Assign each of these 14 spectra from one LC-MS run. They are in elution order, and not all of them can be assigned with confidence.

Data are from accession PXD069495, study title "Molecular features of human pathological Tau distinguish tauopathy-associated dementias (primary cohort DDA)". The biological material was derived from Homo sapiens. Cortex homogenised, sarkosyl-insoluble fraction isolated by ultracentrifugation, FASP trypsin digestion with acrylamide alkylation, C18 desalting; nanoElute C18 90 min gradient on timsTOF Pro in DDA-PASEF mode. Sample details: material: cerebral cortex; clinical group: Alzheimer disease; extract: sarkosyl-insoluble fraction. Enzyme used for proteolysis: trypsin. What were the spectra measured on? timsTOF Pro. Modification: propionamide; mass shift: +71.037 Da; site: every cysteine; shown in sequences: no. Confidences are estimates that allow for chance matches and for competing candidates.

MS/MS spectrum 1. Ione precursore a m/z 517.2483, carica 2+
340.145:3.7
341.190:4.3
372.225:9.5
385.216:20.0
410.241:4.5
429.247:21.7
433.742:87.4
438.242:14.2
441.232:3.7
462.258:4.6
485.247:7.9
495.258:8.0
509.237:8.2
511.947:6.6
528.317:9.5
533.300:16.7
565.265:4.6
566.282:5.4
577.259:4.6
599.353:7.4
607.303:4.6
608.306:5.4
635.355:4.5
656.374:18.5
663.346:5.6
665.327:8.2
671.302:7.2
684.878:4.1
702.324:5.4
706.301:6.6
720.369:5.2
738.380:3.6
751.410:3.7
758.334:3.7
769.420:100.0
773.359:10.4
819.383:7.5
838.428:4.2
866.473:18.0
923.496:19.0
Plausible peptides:
  LM(+15.99)AHMASKE, 0.90
Formula: C42H72N12O14S2
Calculated monoisotopic mass: 1032.4732 Da
Matched intensity: 9%
Bonds covered: 5 of 8
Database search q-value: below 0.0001
Residues the ladder does not order: L1-M2, M5-A6, K8-E9
Annotation:
565.265,y5
702.324,y6
773.359,y7
671.302,b6
758.334,b7
607.303,b6-64
485.247,p-64^2+

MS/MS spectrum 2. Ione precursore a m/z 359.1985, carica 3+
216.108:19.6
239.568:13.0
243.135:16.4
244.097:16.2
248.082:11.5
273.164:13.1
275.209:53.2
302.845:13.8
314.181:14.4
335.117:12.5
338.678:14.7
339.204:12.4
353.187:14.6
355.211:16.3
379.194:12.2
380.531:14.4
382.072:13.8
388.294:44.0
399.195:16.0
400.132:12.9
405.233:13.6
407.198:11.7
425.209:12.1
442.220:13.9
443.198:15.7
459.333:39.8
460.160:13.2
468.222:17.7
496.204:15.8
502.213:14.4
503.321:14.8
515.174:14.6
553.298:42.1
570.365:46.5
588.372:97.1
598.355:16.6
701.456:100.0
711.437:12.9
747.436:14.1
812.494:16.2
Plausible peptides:
  MDQLEALKK, 0.99
Formula: C46H82N12O15S
Calculated monoisotopic mass: 1074.5743 Da
Matched intensity: 46%
Bonds covered: 5 of 8
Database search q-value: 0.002
Residues the ladder does not order: M1-Q3
Annotation:
275.209,y2
388.294,y3
459.333,y4
588.372,y5
701.456,y6
570.365,y5-18
812.494,y7-17
243.135,int(LE)

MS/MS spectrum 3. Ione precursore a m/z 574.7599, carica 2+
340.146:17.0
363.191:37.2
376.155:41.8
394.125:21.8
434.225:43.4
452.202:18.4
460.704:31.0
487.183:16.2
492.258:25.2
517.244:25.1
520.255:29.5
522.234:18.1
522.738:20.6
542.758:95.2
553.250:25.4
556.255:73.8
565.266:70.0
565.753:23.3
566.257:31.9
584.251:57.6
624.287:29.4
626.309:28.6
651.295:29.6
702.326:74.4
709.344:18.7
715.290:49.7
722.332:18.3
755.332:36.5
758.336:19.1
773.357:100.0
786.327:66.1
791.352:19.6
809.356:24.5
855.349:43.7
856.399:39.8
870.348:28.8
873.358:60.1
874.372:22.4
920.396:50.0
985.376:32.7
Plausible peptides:
  DLM(+15.99)AHMASKE, 0.99
Formula: C46H77N13O17S2
Calculated monoisotopic mass: 1147.5002 Da
Matched intensity: 76%
Bonds covered: 8 of 9
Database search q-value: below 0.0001
Residues the ladder does not order: K9-E10
Annotation:
363.191,y3
434.225,y4
565.266,y5
702.326,y6
773.357,y7
920.396,y8
460.704,y8^2+
517.244,y9^2+
376.155,b3
584.251,b5
715.290,b6
786.327,b7
873.358,b8
856.399,y8-64
520.255,b5-64
651.295,b6-64
722.332,b7-64
855.349,b8-18
556.255,a5
758.336,a7
542.758,p-64^2+
565.753,p-18^2+
340.146,int(AHM)
487.183,int(M(+15.99)AHM)
566.257,p-18^2+ iso1

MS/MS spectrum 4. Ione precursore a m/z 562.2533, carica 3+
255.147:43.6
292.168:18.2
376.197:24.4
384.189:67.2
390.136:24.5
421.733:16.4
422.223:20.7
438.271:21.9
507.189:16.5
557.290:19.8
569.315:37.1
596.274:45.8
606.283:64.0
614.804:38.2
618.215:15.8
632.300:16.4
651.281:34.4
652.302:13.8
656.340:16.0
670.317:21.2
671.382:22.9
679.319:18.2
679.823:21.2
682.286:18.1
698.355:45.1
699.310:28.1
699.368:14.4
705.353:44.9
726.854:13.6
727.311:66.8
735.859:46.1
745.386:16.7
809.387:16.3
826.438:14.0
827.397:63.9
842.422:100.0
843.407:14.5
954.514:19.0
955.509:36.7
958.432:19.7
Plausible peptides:
  NSVT(-18.01)PDMMEEMYKK, 0.50
  NS(-18.01)VTPDMMEEMYKK, 0.40
The fragments leave the site open.
Annotation (first sequence):
438.271,y3
569.315,y4
698.355,y5
827.397,y6
958.432,y7
651.281,y10^2+
384.189,b4
596.274,b6
727.311,b7
809.387,y6-18
699.310,a7
390.136,int(MEE)

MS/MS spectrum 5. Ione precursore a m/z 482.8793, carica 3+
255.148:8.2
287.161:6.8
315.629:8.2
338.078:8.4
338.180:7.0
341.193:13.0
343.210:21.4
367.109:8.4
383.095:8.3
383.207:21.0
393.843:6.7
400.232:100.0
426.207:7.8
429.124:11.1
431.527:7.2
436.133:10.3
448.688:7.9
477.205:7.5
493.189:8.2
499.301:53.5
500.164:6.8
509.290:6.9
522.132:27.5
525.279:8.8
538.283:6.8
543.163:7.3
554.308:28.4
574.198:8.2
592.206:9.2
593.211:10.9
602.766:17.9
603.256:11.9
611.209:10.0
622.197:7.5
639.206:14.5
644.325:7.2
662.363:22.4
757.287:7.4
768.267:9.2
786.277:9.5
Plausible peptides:
  ELGGEVFYVGPAR with an iron(III) ion in place of three protons (+52.911 Da); the site is not settled, 0.40
Annotation:
343.210,y3
400.232,y4
499.301,y5
662.363,y6
383.207,y4-17
477.205,p-17^3+

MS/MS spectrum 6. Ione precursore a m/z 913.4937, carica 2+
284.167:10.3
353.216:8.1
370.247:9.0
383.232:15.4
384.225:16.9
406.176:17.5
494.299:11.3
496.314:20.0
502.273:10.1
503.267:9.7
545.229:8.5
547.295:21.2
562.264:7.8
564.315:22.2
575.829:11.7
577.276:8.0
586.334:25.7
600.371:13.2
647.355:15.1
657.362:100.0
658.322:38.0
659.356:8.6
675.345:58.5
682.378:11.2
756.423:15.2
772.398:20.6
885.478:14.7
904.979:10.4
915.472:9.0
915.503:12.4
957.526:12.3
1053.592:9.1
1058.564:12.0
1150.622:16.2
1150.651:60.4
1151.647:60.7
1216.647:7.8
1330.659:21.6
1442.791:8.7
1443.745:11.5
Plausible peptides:
  SPVVIDASTAIDAPSNLR, 0.90
Formula: C78H132N22O28
Calculated monoisotopic mass: 1824.9581 Da
Matched intensity: 32%
Bonds covered: 7 of 17
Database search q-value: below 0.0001
Residues the ladder does not order: S1-V4, D6-A7, S8-A10, P14-R18
Annotation:
586.334,y5
657.362,y6
772.398,y7
885.478,y8
1330.659,y13
1443.745,y14
383.232,b4
496.314,b5
682.378,b7
904.979,p-17^2+

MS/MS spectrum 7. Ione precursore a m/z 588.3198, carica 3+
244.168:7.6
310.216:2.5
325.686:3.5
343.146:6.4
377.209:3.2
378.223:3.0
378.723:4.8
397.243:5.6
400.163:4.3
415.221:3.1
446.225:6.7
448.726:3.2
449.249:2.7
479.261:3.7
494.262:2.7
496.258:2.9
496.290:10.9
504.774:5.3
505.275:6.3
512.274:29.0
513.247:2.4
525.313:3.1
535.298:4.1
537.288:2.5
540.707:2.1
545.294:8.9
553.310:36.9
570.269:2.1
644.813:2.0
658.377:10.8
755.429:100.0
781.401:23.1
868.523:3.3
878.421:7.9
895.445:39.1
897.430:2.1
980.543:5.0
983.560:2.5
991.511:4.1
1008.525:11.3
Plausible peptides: none found

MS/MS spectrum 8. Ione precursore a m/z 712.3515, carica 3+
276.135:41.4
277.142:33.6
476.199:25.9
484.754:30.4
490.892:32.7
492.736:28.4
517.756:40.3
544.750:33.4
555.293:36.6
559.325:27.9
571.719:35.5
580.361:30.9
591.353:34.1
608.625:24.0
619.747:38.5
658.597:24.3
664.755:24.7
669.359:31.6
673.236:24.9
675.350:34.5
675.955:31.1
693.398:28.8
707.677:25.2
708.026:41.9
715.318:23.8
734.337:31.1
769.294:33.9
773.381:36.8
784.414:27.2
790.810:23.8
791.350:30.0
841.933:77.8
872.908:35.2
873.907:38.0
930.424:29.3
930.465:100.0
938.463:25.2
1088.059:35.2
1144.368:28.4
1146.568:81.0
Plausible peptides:
  FQISNN(+0.98)GQVPCHFSFIPK, 0.75
  FQISNNGQ(+0.98)VPCHFSFIPK, 0.05
The fragments leave the site open.
Annotation (first sequence):
591.353,y5
1146.568,y9
773.381,y13^2+
873.907,y15^2+
930.465,y16^2+
276.135,b2

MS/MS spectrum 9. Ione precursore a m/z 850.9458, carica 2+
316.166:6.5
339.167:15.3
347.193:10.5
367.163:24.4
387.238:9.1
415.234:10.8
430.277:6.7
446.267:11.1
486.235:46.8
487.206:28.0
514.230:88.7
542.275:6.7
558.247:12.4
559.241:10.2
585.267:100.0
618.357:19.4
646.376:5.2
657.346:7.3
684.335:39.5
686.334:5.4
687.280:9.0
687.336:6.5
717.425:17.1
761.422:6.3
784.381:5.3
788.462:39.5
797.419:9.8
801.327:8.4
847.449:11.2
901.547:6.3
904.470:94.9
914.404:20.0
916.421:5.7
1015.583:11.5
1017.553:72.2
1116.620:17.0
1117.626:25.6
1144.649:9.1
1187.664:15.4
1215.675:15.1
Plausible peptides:
  (-18.01)-ESAPFAVIGSNTVVEAK, 0.75
Annotation:
347.193,y3
446.267,y4
646.376,y6
847.449,y8
904.470,y9
1017.553,y10
1116.620,y11
1187.664,y12
367.163,b4
514.230,b5
585.267,b6
684.335,b7
797.419,b8
339.167,a4
486.235,a5
316.166,int(APF)
415.234,int(PFAV)

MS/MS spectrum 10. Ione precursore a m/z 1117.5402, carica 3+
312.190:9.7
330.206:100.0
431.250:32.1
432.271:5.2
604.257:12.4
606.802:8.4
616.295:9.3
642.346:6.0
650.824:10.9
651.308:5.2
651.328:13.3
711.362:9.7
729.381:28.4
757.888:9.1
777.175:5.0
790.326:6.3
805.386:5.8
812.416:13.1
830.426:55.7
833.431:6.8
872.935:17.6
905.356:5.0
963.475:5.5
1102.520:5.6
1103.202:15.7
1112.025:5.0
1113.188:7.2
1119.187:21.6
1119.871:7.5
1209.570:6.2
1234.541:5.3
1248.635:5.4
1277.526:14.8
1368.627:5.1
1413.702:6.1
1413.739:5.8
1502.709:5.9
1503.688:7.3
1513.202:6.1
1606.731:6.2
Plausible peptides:
  SPAGTTTLTPSSQALTETPTSSDWQSTDATPTL, 0.90
Formula: C141H224N36O58
Calculated monoisotopic mass: 3349.5685 Da
Matched intensity: 55%
Bonds covered: 9 of 32
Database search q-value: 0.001
Residues the ladder does not order: S1-T7, P10-L15, T16-T18, P19-S22, D23-Q25, S26-A29, P31-L33
Annotation:
330.206,y3
431.250,y4
805.386,y8
1234.541,y11
1606.731,y15
616.295,b7
729.381,b8
830.426,b9
1413.739,b15
312.190,y3-18
1102.520,y10-17
711.362,b8-18
812.416,b9-18

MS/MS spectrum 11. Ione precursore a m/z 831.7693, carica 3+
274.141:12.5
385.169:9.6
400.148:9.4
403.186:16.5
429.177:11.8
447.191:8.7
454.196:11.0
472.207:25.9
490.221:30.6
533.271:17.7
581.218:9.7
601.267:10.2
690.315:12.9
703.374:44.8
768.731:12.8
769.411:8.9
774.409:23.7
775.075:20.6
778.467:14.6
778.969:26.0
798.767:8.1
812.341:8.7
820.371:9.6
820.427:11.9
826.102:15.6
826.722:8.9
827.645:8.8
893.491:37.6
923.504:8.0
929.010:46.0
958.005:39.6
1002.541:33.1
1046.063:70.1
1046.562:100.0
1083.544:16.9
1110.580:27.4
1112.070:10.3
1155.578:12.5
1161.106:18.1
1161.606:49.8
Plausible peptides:
  TATESFAS(+27.99)DPILYRPVAVALDTK, 0.40
Annotation:
778.467,y14^2+
893.491,y16^2+
929.010,y17^2+
1002.541,y18^2+
1046.063,y19^2+
1110.580,y20^2+
1161.106,y21^2+
774.409,y21^3+
274.141,b3
403.186,b4
490.221,b5
385.169,b4-18
472.207,b5-18
690.315,b7-18
826.102,p-17^3+
778.969,y14^2+ iso1
1046.562,y19^2+ iso1

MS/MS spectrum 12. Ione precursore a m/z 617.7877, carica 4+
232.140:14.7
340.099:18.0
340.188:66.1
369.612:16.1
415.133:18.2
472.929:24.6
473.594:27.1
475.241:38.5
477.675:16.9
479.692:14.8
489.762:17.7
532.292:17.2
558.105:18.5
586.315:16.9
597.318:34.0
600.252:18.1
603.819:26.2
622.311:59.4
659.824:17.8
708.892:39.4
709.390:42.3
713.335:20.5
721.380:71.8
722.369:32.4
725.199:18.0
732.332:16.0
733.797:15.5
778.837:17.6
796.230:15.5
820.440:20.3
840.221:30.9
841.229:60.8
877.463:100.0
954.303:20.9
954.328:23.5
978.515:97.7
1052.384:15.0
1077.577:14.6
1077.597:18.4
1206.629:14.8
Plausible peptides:
  GIEDEQDLVPLEVTGVVFHYR + an iron(III) ion in place of three protons (+52.911 Da) (site open), 0.90
Annotation:
475.241,y3
622.311,y4
721.380,y5
820.440,y6
877.463,y7
978.515,y8
489.762,y8^2+
1077.577,y9
1206.629,y10
603.819,y10^2+
708.892,y12^2+
472.929,y12^3+
725.199,b6
840.221,b7
1052.384,b9
340.188,int(PLE)
709.390,y12^2+ iso1

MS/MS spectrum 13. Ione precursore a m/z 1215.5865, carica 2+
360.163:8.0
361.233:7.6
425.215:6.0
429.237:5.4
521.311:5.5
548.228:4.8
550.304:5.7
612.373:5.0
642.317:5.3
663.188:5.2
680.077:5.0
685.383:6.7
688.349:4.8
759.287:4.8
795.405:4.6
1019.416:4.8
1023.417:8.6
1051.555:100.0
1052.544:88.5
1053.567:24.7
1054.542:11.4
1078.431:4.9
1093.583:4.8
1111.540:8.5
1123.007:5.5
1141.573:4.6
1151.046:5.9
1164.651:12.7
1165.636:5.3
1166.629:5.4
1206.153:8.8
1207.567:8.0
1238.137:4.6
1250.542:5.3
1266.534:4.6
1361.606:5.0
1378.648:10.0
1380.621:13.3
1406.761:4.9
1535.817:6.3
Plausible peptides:
  VFIMDN(+0.98)CEELIPEYLNFIR, 0.45
  VFIMDNCEELIPEYLNFIR selected as M+1, 0.10
The 1 Da shift has two readings: isotope or deamidation.
Annotation (first sequence):
1051.555,y8
1164.651,y9
1406.761,y11
1535.817,y12
1266.534,b10
1361.606,b11-18

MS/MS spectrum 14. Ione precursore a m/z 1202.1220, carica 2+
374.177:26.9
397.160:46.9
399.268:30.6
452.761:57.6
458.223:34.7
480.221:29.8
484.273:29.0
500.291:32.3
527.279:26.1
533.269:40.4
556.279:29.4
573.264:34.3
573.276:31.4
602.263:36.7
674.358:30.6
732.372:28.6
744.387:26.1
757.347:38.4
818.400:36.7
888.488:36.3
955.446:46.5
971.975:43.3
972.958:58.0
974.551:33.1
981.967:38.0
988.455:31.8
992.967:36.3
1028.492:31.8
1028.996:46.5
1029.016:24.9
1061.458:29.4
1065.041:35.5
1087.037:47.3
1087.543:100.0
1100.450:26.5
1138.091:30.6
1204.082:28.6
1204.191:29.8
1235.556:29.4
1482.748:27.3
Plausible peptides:
  GLDLQGFLNDLENAPEFSIVVL, 0.60
  TLAAEM(+15.99)QELRVRLAEAEETAR, 0.15
Different peptides fit this precursor.
Annotation (first sequence):
974.551,y9
527.279,b5
1482.748,b14-18